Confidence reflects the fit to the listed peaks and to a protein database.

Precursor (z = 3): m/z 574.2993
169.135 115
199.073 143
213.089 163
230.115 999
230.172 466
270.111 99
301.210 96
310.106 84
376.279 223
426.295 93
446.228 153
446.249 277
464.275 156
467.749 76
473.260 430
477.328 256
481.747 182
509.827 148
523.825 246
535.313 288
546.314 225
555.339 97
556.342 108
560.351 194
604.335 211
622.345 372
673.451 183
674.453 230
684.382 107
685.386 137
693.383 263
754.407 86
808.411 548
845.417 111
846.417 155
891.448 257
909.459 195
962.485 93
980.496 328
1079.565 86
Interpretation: [+229.1629]-AYASADTAVVAAGNPN (very strong, 99%)
Modified residues: a TMT 6/10/11-plex tag on the N-terminus
Chemical formula: C71[13C]4H118N19[15N]O26
Monoisotopic mass: 1719.8631 Da
Error: +7.5 ppm
Intensity explained: 52%
Bond coverage: 10 of 15
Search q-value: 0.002
Protein: Putative cell wall binding repeat 2-containing protein (Dhaf_4483, B8FWI6)
Location: 50-65
Taxon: Desulfitobacterium hafniense
Neutral mass: 1719.876 Da
Termini: one end was not made by the enzyme
Peak identities: 230.115 -> y2; 301.210 -> b1; 464.275 -> b2; 535.313 -> b3; 622.345 -> b4; 693.383 -> b5; 808.411 -> b6; 909.459 -> b7; 980.496 -> b8; 1079.565 -> b9; 213.089 -> y2-NH3; 604.335 -> b4-H2O; 891.448 -> b7-H2O; 962.485 -> b8-H2O; 230.172 -> whole tag

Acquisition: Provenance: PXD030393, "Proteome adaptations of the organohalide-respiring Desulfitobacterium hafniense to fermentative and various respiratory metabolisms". Sample origin: Desulfitobacterium hafniense DCB-2. Experimental condition: strain: DCB-2; material: cells; extract: OFF-Gel peptide fraction; fraction: 01. enzyme=trypsin. Data were collected with HCD fragmentation on Orbitrap Fusion Lumos.